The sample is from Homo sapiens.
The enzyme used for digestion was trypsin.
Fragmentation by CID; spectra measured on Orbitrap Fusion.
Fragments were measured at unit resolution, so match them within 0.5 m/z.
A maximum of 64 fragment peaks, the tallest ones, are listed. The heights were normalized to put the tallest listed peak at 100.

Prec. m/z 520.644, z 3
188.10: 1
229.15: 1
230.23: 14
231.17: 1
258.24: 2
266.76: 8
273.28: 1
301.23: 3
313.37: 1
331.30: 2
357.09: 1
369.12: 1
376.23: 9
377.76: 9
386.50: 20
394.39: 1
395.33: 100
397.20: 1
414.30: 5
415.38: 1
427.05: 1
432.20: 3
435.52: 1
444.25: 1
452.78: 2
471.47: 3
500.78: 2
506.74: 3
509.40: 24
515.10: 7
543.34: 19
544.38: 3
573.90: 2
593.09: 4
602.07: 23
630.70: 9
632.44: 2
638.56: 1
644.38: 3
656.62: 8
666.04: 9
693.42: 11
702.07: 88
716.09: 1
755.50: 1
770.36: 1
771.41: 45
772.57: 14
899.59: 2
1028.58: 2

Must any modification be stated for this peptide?
Yes; a TMT 6/10/11-plex tag on the N-terminus and a TMT 6/10/11-plex tag on K9.

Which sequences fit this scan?
[TMT6plex]-ALELDQERK[TMT6plex] (confident)

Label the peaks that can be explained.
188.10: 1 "?"
229.15: 1 "?"
230.23: 14 "?"
231.17: 1 "?"
258.24: 2 "?"
266.76: 8 "y2++"
273.28: 1 "?"
301.23: 3 "b1"
313.37: 1 "?"
331.30: 2 "?"
357.09: 1 "?"
369.12: 1 "?"
376.23: 9 "y1"
377.76: 9 "?"
386.50: 20 "b5++ or y4-H2O++"
394.39: 1 "?"
395.33: 100 "y4++"
397.20: 1 "?"
414.30: 5 "b2"
415.38: 1 "b2 13C"
427.05: 1 "?"
432.20: 3 "?"
435.52: 1 "?"
444.25: 1 "?"
452.78: 2 "?"
471.47: 3 "?"
500.78: 2 "?"
506.74: 3 "?"
509.40: 24 "y6++"
515.10: 7 "?"
543.34: 19 "b3"
544.38: 3 "b3 13C"
573.90: 2 "?"
593.09: 4 "b8++"
602.07: 23 "?"
630.70: 9 "y8++"
632.44: 2 "?"
638.56: 1 "?"
644.38: 3 "y3-NH3"
656.62: 8 "b4"
666.04: 9 "?"
693.42: 11 "?"
702.07: 88 "?"
716.09: 1 "?"
755.50: 1 "?"
770.36: 1 "?"
771.41: 45 "b5"
772.57: 14 "b5 13C"
899.59: 2 "?"
1028.58: 2 "b7"

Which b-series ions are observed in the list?
b1, b2, b3, b4, b5, b7 and b8.